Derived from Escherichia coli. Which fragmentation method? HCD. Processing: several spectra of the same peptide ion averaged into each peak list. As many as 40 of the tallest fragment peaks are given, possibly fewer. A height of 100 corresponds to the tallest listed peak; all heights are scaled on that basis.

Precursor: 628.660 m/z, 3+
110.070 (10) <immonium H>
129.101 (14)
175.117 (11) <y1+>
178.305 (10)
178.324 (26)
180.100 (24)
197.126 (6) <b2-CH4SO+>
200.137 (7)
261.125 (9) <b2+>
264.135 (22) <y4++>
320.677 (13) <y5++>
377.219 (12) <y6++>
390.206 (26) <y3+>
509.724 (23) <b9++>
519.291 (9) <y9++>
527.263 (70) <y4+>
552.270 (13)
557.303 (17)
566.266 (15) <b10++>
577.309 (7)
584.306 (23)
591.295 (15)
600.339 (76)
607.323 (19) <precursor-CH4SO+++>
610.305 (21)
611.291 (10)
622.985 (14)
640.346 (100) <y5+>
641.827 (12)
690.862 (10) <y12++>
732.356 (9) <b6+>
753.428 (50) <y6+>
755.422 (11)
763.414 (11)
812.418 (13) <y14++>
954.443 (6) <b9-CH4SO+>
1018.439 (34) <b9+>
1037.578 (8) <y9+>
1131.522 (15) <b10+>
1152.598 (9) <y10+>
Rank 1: LM[+15.9949]DKVEN[+0.9840]GNIILHTNR
How sure: confident
PTMs: oxidation on M2 and deamidation on N7